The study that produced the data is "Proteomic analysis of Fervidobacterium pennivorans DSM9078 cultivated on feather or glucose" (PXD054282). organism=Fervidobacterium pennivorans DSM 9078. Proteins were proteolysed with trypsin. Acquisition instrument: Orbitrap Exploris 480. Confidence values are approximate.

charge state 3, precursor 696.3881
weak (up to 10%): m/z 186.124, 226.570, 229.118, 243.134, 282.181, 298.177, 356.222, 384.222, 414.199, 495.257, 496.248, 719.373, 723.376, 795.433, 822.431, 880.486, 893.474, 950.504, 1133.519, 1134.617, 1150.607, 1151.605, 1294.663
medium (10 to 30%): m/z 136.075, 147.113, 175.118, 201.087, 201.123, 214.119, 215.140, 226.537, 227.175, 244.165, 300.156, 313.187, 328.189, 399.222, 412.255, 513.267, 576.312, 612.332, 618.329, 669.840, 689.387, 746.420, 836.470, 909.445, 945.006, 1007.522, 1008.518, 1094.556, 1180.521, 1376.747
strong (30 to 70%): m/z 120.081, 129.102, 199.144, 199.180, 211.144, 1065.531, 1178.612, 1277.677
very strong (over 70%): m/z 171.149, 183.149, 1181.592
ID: VVEAVNVVVIGVSEREFNK (secure)
Modifications: none
Molecular formula: C93H155N25O29
Calculated mass: 2086.1423 Da
Precursor mass error: +0.1 ppm
Explained intensity: 43%
Species: Fervidobacterium pennivorans
Order taken from the database: S13-N18
Identified fragments: 147.11 = y1; 909.45 = y7; 1008.52 = y8; 1065.53 = y9; 1178.61 = y10; 1277.68 = y11; 1376.75 = y12; 795.43 = y14^2; 880.49 = y16^2; 945.01 = y17^2; 199.14 = b2; 328.19 = b3; 399.22 = b4; 612.33 = b6; 129.10 = y1-H2O; 496.25 = y8-NH3^2; 171.15 = a2; 300.16 = internal VEA; 313.19 = internal VNV; 384.22 = internal AVNV; 412.26 = internal VNVV; 414.20 = internal EAVN; 120.08 = immonium F